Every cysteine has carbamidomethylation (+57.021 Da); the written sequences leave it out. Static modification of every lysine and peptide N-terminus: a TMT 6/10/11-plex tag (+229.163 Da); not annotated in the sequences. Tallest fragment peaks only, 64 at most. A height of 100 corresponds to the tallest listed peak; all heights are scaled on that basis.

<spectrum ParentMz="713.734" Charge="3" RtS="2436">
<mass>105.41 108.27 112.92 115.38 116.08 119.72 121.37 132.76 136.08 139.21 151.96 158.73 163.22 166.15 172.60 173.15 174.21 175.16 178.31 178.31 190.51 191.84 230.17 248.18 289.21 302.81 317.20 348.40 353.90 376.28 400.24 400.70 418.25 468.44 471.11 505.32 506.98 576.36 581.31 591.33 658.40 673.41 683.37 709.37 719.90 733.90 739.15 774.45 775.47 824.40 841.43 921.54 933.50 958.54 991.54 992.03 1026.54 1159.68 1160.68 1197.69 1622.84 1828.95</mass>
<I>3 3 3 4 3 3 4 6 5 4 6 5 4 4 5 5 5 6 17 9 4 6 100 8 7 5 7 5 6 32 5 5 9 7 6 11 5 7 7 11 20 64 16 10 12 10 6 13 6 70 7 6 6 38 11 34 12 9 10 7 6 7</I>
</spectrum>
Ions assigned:
376.28 → y1 +K
505.32 → y2 +E
576.36 → y3 +A
673.41 → y4 +P
774.45 → y5 +T
958.54 → y7 +PS
658.40 → y8^2+ +K
317.20 → b1 +S
418.25 → b2 +T
581.31 → b3 +Y
709.37 → b4 +Q
824.40 → b5 +D
591.33 → b6^2+ +K
683.37 → b8^2+ +PS
733.90 → b9^2+ +T
400.24 → b2-18
289.21 → a1
136.08 → Imm-Y
230.17 → tag ion
Proposed peptides:
* STYQDKPSTPAEK (secure)
PTMs: only the fixed ones
Formula: C86[13C]12H158N19[15N]3O30
Calculated mass: 2138.1828 Da
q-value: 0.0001
Protein: Calpastatin (Cast, P51125)
Residues: 459-471
Protein's organism: Mus musculus
Precursor neutral mass: 2138.180 Da

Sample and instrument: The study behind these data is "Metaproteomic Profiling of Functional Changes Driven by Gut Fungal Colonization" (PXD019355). The sample was obtained from Mus musculus. Gnotobiotic mice were colonized with a bacterial consortium, a fungal consortium, both, or kept germ-free to study how gut fungi change the host proteome. Jejunal tissue was analysed with TMT 6-plex labelling, with several samples mixed in each run. Sample details: material: jejunal tissue. The protease here was trypsin. Mass spectrometer Orbitrap Fusion Lumos, fragmentation HCD.